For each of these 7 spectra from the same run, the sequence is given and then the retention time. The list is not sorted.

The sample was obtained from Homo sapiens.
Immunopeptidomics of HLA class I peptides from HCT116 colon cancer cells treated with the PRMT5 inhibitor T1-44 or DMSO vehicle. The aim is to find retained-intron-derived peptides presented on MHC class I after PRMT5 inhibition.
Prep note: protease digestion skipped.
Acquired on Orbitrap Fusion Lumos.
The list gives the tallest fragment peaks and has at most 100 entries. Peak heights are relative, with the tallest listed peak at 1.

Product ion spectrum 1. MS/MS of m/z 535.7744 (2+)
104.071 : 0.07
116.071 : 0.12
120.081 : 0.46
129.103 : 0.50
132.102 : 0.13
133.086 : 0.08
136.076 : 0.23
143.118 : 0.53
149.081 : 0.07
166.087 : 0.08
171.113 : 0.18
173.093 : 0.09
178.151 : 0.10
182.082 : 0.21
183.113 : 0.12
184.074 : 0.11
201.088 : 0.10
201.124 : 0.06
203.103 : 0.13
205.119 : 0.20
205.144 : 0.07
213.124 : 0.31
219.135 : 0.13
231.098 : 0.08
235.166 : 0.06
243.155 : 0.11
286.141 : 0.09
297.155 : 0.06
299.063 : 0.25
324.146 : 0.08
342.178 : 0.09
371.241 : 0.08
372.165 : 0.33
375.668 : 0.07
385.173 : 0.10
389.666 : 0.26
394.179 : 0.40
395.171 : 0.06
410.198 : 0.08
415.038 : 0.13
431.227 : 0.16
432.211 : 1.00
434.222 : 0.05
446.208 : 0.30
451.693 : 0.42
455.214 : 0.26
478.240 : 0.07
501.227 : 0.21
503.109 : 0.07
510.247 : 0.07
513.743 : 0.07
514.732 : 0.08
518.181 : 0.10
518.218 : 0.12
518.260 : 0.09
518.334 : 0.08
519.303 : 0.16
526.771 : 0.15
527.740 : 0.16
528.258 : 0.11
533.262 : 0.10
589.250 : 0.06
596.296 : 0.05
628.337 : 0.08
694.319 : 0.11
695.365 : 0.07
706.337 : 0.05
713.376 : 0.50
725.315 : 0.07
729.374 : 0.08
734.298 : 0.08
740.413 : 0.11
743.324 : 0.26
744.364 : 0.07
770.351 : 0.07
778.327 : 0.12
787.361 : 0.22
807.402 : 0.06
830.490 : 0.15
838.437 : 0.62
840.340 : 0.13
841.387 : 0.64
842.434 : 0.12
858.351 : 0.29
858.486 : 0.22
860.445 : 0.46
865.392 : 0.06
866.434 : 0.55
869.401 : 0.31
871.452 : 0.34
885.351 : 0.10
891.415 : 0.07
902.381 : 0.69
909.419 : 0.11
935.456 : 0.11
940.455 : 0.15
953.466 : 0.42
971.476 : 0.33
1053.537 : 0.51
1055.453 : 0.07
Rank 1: (-17.03)-QVFGKWHSV
Assignment confidence: 99%
Assignments:
ion	m/z
y2	205.119
y3	342.178
y4	528.258
y6	713.376
y7	860.445
b6	729.374
b7	866.434
b8	953.466
y4-H2O	510.247
y6-H2O	695.365
y7-H2O	842.434
b8-H2O	935.456
a2	183.113
a7	838.437
precursor-H2O²⁺	526.771
imm F	120.081
Elution time: 61.7 minutes

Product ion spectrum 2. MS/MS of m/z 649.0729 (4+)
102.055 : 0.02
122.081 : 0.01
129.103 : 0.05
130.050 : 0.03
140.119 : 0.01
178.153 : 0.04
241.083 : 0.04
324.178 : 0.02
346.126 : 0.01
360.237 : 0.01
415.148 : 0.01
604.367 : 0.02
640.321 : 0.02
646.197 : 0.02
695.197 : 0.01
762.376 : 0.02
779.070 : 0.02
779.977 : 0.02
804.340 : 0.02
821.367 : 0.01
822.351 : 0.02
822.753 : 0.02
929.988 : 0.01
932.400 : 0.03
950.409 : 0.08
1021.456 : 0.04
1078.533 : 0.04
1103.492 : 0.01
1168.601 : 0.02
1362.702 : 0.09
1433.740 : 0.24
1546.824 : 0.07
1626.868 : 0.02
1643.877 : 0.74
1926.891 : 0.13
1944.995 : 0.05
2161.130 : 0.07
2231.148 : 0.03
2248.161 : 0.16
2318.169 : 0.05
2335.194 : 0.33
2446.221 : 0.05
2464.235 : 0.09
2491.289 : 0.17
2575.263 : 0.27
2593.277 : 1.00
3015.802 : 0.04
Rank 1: (+42.01)-SESSSKSSQPLASKQEKDGTEKRG
Assignment confidence: 99%
Assignments:
ion	m/z
y3	360.237
y6²⁺	324.178
y7	762.376
y12	1362.702
y13	1433.740
y14	1546.824
y15	1643.877
y17²⁺	929.988
y20	2161.130
y21	2248.161
y22	2335.194
y22³⁺	779.070
y23	2464.235
b1	130.050
b3	346.126
b8	822.351
b9	950.409
y21-NH3	2231.148
y22-NH3	2318.169
y23-H2O	2446.221
b2-H2O	241.083
b4-H2O	415.148
b8-H2O	804.340
b9-H2O	932.400
a1	102.055
precursor	2593.277
Elution time: 24.4 minutes

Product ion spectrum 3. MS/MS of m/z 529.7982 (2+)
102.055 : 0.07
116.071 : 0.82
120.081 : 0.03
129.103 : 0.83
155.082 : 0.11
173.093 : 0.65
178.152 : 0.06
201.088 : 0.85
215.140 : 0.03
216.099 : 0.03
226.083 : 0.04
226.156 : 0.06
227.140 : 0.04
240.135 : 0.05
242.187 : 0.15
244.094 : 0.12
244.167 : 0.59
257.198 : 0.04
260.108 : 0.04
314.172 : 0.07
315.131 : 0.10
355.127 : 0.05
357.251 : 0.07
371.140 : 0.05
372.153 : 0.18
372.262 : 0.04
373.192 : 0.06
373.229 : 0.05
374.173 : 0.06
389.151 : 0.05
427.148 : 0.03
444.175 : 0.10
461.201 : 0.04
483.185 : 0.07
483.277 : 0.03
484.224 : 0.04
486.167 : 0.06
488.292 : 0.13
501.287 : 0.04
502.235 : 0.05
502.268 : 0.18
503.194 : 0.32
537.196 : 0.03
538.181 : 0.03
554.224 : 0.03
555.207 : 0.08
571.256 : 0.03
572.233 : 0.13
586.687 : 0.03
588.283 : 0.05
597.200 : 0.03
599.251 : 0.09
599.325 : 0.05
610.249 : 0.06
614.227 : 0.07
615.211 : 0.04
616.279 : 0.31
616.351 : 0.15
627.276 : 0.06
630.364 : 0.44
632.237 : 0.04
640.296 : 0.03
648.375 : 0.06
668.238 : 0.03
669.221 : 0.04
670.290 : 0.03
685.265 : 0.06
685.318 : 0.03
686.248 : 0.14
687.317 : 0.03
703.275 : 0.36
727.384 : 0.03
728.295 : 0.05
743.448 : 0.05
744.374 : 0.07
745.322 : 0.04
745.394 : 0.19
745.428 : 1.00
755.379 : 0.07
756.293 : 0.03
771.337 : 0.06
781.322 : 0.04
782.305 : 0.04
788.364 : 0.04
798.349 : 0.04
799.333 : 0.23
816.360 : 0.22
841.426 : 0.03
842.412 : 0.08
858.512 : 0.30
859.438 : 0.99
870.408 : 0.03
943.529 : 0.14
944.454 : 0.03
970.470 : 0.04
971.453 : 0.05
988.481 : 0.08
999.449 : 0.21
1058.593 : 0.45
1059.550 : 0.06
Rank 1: AEIPFEKKP
Assignment confidence: 99%
Assignments:
ion	m/z
y1	116.071
y2	244.167
y3	372.262
y5	648.375
y6	745.428
y7	858.512
b2	201.088
b3	314.172
b8	943.529
y2-H2O	226.156
y2-NH3	227.140
y5-H2O	630.364
a2	173.093
precursor	1058.593
internal PFE	374.173
internal PFEK	502.268
imm E	102.055
imm F	120.081
Probable second peptide in the scan: AENEQMLKP (2+, m/z 530.26): b3 315.131, y3 357.251, b4 444.175, y4 488.292, b5 572.233, y5 616.351, b6 703.275, y6 745.394, b7 816.360, y7 859.438, b8 944.454, y8 988.481
Elution time: 38.9 minutes

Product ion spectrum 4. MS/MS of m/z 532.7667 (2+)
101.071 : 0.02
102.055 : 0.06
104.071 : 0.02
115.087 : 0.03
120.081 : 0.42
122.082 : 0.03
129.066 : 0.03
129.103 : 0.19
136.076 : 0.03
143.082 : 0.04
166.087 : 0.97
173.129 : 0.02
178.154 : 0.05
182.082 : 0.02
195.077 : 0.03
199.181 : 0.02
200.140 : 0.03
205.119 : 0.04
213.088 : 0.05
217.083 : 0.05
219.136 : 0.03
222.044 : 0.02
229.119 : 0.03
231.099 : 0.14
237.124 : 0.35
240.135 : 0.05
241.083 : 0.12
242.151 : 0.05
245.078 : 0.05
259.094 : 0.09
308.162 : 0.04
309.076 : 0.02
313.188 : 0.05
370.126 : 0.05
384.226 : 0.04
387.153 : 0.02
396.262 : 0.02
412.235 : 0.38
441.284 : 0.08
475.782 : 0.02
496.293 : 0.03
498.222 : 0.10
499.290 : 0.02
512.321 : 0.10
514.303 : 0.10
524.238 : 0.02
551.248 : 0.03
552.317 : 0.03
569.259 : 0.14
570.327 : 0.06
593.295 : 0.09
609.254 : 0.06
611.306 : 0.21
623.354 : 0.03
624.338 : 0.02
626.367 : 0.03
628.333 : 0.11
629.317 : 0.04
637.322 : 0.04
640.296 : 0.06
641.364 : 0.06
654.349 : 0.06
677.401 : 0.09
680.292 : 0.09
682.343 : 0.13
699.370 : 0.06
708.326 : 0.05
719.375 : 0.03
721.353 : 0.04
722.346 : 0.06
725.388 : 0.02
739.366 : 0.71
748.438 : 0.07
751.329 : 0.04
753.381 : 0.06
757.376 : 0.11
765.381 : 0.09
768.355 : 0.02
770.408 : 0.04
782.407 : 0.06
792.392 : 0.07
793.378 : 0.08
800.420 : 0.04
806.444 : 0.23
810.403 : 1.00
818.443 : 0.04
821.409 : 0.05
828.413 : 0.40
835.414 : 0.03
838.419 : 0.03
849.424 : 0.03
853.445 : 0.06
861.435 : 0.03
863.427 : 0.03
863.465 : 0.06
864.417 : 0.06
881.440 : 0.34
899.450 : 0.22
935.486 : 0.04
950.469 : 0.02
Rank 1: EEEKLQAAF
Assignment confidence: 99%
Assignments:
ion	m/z
y1	166.087
y2	237.124
y3	308.162
y6	677.401
y7	806.444
y8	935.486
b2	259.094
b5	629.317
b6	757.376
b7	828.413
b8	899.450
b2-H2O	241.083
b3-H2O	370.126
b4-H2O	498.222
b5-H2O	611.306
b6-H2O	739.366
b7-H2O	810.403
b8-H2O	881.440
a1	102.055
a2	231.099
a7	800.420
internal AA-CO	115.087
internal AA	143.082
internal LQ	242.151
internal LQA	313.188
internal LQAA	384.226
internal KLQA	441.284
internal EKLQ	499.290
imm Q	101.071
imm F	120.081
Elution time: 50.6 minutes

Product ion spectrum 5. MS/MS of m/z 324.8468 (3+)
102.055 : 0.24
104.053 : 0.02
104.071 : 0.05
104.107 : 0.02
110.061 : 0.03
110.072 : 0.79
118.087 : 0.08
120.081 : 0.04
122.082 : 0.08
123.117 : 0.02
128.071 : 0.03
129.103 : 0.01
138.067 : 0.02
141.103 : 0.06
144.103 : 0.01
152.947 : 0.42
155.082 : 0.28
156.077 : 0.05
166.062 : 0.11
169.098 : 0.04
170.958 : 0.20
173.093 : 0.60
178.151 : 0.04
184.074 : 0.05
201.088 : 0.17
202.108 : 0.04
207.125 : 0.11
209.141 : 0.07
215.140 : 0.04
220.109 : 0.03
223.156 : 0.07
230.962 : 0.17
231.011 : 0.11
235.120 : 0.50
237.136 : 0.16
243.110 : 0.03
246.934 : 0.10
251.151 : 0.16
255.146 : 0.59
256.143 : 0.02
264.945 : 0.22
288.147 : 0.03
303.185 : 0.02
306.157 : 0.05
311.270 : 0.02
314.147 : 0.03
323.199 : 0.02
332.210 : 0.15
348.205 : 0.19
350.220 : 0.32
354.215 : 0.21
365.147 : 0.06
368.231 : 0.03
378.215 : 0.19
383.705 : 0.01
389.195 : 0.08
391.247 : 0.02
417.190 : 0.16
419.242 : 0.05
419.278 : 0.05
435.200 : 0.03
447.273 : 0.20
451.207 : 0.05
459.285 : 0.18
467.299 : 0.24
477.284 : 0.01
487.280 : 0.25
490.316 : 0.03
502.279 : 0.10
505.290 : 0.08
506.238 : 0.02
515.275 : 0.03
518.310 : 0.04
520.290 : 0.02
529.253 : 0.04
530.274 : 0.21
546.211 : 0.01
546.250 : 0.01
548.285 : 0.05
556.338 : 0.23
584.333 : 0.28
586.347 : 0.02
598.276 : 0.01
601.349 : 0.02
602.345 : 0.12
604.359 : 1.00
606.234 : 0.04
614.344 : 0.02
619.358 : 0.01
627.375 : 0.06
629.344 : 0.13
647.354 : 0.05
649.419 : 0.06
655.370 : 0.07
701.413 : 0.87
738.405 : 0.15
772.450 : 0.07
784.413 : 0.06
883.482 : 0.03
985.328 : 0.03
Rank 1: AEAPHLVHV
Assignment confidence: 99%
Assignments:
ion	m/z
y1	118.087
y2	255.146
y3	354.215
y4	467.299
y5	604.359
y6	701.413
y7	772.450
b2	201.088
b5	506.238
y2-H2O	237.136
y8-H2O	883.482
a2	173.093
internal APH	306.157
internal PHL	348.205
internal HLV	350.220
internal APHL	419.242
internal EAPH	435.200
internal PHLV	447.273
internal HLVH	487.280
internal PHLVH	584.333
imm E	102.055
imm H	110.072
Elution time: 38.3 minutes

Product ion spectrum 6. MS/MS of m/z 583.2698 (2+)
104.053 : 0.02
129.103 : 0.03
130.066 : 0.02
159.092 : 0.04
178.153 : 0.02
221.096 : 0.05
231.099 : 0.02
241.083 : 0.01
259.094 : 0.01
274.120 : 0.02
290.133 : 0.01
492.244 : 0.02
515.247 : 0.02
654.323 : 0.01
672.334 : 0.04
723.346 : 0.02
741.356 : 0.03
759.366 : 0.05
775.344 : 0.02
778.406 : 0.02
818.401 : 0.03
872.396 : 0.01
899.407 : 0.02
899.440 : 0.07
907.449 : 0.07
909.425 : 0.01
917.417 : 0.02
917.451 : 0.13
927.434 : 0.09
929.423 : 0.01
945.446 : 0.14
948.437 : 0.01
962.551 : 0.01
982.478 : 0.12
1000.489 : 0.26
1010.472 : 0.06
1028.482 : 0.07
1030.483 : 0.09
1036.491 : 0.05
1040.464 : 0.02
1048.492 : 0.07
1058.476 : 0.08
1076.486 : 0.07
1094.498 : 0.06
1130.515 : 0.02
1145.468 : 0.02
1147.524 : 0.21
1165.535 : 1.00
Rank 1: EEERKSWMA
Assignment confidence: 99%
Assignments:
ion	m/z
y2	221.096
y6	778.406
y7	907.449
y8	1036.491
b2	259.094
b5	672.334
b6	759.366
b7	945.446
b8	1076.486
b2-H2O	241.083
b5-H2O	654.323
b6-H2O	741.356
b7-H2O	927.434
b8-H2O	1058.476
a2	231.099
a7	917.451
a8	1048.492
precursor	1165.535
imm M	104.053
imm W	159.092
Elution time: 33.3 minutes

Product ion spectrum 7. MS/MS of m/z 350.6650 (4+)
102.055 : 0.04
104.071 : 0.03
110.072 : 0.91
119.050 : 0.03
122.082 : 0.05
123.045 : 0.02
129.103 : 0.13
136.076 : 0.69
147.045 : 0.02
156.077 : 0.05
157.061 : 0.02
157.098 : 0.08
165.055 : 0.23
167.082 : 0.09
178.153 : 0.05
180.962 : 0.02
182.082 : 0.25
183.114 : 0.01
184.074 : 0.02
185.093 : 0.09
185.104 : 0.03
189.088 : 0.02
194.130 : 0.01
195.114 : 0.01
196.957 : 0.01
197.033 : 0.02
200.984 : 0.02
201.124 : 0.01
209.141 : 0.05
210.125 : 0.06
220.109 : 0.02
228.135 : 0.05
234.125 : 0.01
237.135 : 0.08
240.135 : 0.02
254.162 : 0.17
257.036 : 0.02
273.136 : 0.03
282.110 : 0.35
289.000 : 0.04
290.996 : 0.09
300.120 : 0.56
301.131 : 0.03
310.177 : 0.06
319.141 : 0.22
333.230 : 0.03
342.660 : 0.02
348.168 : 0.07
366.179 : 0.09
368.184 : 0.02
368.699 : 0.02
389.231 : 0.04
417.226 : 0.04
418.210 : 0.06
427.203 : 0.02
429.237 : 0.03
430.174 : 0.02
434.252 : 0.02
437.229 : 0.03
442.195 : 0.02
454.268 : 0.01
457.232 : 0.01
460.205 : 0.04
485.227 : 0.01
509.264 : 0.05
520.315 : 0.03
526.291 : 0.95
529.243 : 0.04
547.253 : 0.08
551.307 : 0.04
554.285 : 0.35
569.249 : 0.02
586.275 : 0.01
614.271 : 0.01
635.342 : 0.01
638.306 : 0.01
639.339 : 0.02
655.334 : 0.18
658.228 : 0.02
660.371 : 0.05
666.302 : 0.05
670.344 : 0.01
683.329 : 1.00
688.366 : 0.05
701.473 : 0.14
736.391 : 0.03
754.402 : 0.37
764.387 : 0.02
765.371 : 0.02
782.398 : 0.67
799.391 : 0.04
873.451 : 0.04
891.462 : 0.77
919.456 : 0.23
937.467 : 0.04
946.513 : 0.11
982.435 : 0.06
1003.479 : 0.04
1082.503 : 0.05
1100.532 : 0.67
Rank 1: PSDPRYHEVHY
Assignment confidence: 99%
Assignments:
ion	m/z
y1	182.082
y2	319.141
y3	418.210
y4	547.253
y5²⁺	342.660
y7	1003.479
y8	1100.532
b2	185.093
b3	300.120
b7²⁺	427.203
b8	982.435
y2-H2O	301.131
y4-H2O	529.243
y5-H2O	666.302
b2-H2O	167.082
b3-H2O	282.110
a2	157.098
internal HEV-H2O	348.168
internal HEV	366.179
internal PRY	417.226
internal YHE	430.174
internal RYH	457.232
internal PRYH	554.285
internal RYHE	586.275
internal PRYHE	683.329
internal PRYHEV	782.398
imm E	102.055
imm H	110.072
imm Y	136.076
Elution time: 32.4 minutes